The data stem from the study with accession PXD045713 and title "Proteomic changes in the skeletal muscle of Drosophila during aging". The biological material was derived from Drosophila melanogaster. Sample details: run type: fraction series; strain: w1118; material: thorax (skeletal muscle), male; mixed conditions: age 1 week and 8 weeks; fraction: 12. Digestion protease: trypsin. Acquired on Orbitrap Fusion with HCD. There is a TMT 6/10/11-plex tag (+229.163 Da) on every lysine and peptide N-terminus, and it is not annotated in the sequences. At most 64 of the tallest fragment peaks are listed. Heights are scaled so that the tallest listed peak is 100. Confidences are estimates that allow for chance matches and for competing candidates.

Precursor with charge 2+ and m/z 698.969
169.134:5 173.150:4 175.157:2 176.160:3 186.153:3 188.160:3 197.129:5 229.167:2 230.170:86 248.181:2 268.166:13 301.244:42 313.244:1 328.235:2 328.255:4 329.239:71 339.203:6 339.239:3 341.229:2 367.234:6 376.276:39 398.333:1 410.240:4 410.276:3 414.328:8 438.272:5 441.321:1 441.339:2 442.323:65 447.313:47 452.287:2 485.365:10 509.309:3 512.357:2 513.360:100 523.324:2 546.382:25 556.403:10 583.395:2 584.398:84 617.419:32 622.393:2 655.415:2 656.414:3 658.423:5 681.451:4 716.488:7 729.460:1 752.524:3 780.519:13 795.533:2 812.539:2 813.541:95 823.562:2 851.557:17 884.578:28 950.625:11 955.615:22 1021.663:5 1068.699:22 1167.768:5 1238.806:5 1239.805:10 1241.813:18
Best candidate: VLAAPVAVAK
Match confidence: confident, 99%
Not ruled out: none in contention
Modifications: only the fixed ones
Elemental formula: C60[13C]8H119N13[15N]2O15
Calculated mass: 1395.9219 Da
Share of listed intensity explained: 89%
Bonds covered: 9 of 9
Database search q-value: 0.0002
Neutral mass: 1395.923 Da
Annotated peaks: 169.134 int. PV-CO, 197.129 int. PV, 230.170 whole tag, 268.166 int. APV, 301.244 a1, 329.239 b1, 339.203 int. AAPV, 367.234 int. PVAV, 376.276 y1, 414.328 a2, 438.272 int. PVAVA, 442.323 b2, 447.313 y2, 485.365 a3, 513.360 b3, 546.382 y3, 556.403 a4, 584.398 b4, 617.419 y4, 681.451 b5, 716.488 y5, 752.524 a6, 780.519 b6, 813.541 y6, 823.562 a7, 851.557 b7, 884.578 y7, 950.625 b8, 955.615 y8, 1021.663 b9, 1068.699 y9